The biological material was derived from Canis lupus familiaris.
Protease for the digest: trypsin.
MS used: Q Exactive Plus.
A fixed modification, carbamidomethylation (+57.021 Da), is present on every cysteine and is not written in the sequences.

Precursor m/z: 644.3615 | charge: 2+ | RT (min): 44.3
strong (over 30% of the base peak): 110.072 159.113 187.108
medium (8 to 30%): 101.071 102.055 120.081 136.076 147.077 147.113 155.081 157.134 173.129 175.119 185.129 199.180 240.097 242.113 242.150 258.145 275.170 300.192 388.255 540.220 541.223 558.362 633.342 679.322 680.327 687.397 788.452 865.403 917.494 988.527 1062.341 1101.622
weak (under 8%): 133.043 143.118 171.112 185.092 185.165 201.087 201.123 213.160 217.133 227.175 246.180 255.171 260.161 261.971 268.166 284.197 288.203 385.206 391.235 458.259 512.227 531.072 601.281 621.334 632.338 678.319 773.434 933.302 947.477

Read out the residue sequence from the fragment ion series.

The 2+ precursor at m/z 644.3615 corresponds to a neutral mass of 1286.708 Da.

Reading from the C-terminal end, the y series starts at water plus a proton (19.018):
y1 147.113: +128.095 = K
y2 275.170: +128.057 = Q
y3 388.255: +113.085 = L/I
y5 558.362: +170.107 = a gap (could be A + V, or G + L/I, in either order)
y6 687.397: +129.035 = E
y7 788.452: +101.055 = T
y8 917.494: +129.042 = E
y9 988.527: +71.033 = A
y10 1101.622: +113.095 = L/I
Gap between the last y ion and the whole peptide (MH+): 186.09 = a gap (could be W, or S + V, in either order)

Start at 1.007 (a proton) and follow the b series from the N-terminus:
b2 187.108: +186.101 = a gap (could be S + V, in either order)
b3 300.192: +113.084 = L/I

Together the steps give (186.101 Da)LAETE(170.107 Da)LQK, with each open stretch written as its mass. L is written for L/I.

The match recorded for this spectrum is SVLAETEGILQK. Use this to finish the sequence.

SV accounts for the 186.101 gap (calc. 186.100).
GI accounts for the 170.107 gap (calc. 170.106).
Calculated mass 1286.708 Da; observed 1286.708 Da.

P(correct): 99%
Ion assignments: 159.113 a2, 187.108 b2, 147.113 y1, 988.527 y9, 388.255 y3, 300.192 b3, 185.129 int LA, 101.071 Q immonium, 788.452 y7, 917.494 y8, 157.134 int LA-CO, 258.145 y2-NH3, 558.362 y5, 102.055 E immonium, 275.170 y2, 1101.622 y10, 199.180 int IL-CO, 242.150 int LQ, 687.397 y6, 171.112 int GI, 185.165 int VL-CO, 227.175 int IL, 201.087 int AE, 213.160 int VL, 143.118 int GI-CO, 284.197 int VLA